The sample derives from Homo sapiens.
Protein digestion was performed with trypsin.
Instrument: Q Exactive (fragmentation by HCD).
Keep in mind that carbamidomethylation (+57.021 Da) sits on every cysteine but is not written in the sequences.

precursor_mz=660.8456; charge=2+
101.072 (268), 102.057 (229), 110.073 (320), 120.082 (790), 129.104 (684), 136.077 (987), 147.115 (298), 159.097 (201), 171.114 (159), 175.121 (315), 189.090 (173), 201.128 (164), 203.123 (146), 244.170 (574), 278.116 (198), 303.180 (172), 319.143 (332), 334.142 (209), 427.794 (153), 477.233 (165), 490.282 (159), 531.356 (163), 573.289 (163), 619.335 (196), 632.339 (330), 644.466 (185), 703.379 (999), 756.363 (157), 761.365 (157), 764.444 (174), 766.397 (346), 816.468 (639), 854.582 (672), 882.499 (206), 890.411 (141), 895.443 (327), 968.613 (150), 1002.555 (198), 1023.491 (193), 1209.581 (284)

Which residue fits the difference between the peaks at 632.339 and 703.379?
A residue mass of 71.037, that of alanine (A), matches the observed gap of 71.040.

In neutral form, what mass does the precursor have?
1319.677 Da. Working: subtract the proton mass 1.00728 from the m/z, then multiply by 2.

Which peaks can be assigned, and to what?
175.121 → y_1
303.180 → y_2
632.339 → y_5
703.379 → y_6
816.468 → y_7
1002.555 → y_8
319.143 → b_3
101.072 → immonium Q
102.057 → immonium E
120.082 → immonium F

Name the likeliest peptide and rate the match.
1. FGNWLATVEQR [almost certain]

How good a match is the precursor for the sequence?
Compared with the calculated m/z (660.8384), the error amounts to +10.9 ppm.

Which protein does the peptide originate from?
WD repeat-containing protein 75 (WDR75, Q8IWA0), residues 398 to 408.